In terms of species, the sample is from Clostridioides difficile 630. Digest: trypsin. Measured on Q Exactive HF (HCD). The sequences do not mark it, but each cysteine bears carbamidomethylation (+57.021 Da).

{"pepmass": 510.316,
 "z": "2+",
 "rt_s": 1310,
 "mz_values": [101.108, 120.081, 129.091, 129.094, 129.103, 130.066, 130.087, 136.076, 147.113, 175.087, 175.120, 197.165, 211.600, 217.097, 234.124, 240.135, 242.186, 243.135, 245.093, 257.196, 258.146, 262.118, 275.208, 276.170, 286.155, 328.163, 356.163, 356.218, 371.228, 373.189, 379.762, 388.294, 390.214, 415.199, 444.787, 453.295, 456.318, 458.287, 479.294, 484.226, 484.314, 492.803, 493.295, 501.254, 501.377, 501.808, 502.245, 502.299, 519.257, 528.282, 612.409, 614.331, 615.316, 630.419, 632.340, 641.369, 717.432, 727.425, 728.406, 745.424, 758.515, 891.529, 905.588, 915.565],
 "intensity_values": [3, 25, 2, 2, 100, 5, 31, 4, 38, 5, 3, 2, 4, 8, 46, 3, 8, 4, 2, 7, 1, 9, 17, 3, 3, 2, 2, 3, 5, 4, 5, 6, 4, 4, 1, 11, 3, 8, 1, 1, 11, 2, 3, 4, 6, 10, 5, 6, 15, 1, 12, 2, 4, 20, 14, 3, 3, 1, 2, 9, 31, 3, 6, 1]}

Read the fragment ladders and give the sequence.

A neutral mass of 1018.617 Da follows from the precursor at m/z 510.316 with charge 2+.

Beginning at water plus a proton (19.018), read the y ions from the C-terminus:
y1 147.113: +128.095 = K
y2 275.208: +128.095 = K
y3 388.294: +113.086 = L/I
y4 501.377: +113.083 = L/I
y5 630.419: +129.042 = E
y6 758.515: +128.096 = K
y7 905.588: +147.073 = F
Last y ion to whole peptide (MH+): 114.04 = N

b series, reading in from the N-terminus, initial value a proton (1.007):
b2 262.118: +261.111 = a gap consistent with F + N
b3 390.214: +128.096 = K
b4 519.257: +129.043 = E
b5 632.340: +113.083 = L/I
b6 745.424: +113.084 = L/I
The whole peptide (MH+ - H2O) lies 256.19 above the last b ion, matching possibly K + K

Match = NFKEIIKK, mass (calc.) = 1018.618 Da. The masses do not tell L from I, so that choice is not read from the ladders.

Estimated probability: 0.99
Annotation:
- 101.108: imm K
- 120.081: imm F
- 129.103: y1-H2O
- 130.087: y1-NH3
- 147.113: y1
- 234.124: a2
- 240.135: KE-H2O internal
- 242.186: IK internal
- 243.135: EI internal
- 245.093: b2-NH3
- 257.196: y2-H2O
- 258.146: KE internal
- 262.118: b2
- 275.208: y2
- 276.170: FK internal
- 356.218: EII internal
- 371.228: KEI internal
- 373.189: b3-NH3
- 379.762: y6++
- 388.294: y3
- 390.214: b3
- 453.295: y7++
- 484.314: KEII internal
- 501.377: y4
- 501.808: precursor-NH3++
- 519.257: b4
- 612.409: y5-H2O
- 614.331: b5-H2O
- 615.316: b5-NH3
- 630.419: y5
- 632.340: b5
- 717.432: a6
- 745.424: b6
- 758.515: y6
- 905.588: y7